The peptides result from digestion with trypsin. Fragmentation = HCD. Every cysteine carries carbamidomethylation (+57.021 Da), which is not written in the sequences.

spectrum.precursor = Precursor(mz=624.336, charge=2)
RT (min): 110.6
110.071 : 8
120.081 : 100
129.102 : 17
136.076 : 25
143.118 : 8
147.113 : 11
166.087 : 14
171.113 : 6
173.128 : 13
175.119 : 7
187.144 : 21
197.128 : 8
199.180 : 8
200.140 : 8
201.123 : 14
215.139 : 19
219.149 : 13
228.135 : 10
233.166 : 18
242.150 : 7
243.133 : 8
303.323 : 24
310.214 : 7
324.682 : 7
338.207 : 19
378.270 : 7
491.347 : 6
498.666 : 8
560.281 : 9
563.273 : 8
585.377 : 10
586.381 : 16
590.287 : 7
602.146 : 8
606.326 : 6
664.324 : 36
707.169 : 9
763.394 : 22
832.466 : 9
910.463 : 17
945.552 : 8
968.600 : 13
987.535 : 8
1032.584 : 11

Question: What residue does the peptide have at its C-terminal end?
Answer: Lysine (K).

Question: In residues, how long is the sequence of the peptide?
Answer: The peptide has 11 residues.

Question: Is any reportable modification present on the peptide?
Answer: Yes. On the peptide: cyclisation to pyroglutamate on the N-terminus.

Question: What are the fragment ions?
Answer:
- 120.081: Imm-F
- 129.102: y1-H2O
- 147.113: y1
- 197.128: a2
- 310.214: a3
- 338.207: b3
- 563.273: y5
- 664.324: y6
- 763.394: y7
- 910.463: y8

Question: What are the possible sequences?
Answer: [-17.0265]-QLIFVTNNSTK
Chance of being right: 0.99

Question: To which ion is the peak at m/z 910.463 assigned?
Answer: The peak at m/z 910.463 is the ion y8, which here means the last 8 residues (FVTNNSTK), charge 1+.

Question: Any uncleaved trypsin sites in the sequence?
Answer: No missed cleavages.

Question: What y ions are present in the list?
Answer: y1, y5, y6, y7 and y8.